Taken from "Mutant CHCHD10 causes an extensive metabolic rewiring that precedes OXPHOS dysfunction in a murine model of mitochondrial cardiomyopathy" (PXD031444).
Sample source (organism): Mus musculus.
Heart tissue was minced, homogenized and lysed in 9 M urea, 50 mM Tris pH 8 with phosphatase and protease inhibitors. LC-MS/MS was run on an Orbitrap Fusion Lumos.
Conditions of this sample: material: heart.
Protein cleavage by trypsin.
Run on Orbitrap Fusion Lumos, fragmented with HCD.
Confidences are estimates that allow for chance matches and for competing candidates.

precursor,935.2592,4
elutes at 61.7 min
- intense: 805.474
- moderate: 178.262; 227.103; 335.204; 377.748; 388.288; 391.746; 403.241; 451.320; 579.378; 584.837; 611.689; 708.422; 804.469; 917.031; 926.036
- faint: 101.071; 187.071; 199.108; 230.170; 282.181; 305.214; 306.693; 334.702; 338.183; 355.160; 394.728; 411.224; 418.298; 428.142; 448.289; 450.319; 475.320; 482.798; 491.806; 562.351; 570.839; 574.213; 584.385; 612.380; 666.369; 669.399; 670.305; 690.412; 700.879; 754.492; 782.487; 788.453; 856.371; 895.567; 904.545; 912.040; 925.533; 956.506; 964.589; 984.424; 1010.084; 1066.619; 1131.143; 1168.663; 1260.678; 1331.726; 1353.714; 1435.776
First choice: (+304.21)-LGHGLLSGEYSK(+304.21)PALESGDGEQVPEQK(+304.21) 99%
Precursor error: -0.4 ppm; Taxon: Mus musculus; Neutral mass: 3737.008 Da; Residues the ladder does not order: G8-E9, S11-K12, P13-A14, S17-D19, G20-E21
Labelled peaks:
m/z 101.071: imm(Q)
m/z 187.071: internal GE
m/z 199.108: internal PE-28
m/z 227.103: internal PE
m/z 282.181: internal PAL
m/z 305.214: whole tag
m/z 306.693: b3(2+)
m/z 335.204: b4(2+)
m/z 355.160: internal PEQ
m/z 391.746: b5(2+)
m/z 394.728: y4-17(2+)
m/z 403.241: y4(2+)
m/z 411.224: internal PALE
m/z 418.298: b1
m/z 448.289: b6(2+)
m/z 451.320: y1
m/z 475.320: b2
m/z 482.798: b7-18(2+)
m/z 491.806: b7(2+)
m/z 562.351: y2-17
m/z 579.378: y2
m/z 584.385: a3
m/z 584.837: b9(2+)
m/z 612.380: b3
m/z 666.369: b10(2+)
m/z 669.399: b4
m/z 690.412: y3-18
m/z 700.879: b11-18(2+)
m/z 708.422: y3
m/z 754.492: a5
m/z 782.487: b5
m/z 788.453: y4-17
m/z 805.474: y4
m/z 895.567: b6
m/z 904.545: y5
m/z 917.031: b12-18(2+)
m/z 926.036: b12(2+)
m/z 964.589: b7-18
m/z 1010.084: b14(2+)
m/z 1066.619: b15(2+)
m/z 1131.143: b16(2+)
m/z 1168.663: b9
m/z 1260.678: b19(2+)
m/z 1331.726: b10
m/z 1353.714: b21(2+)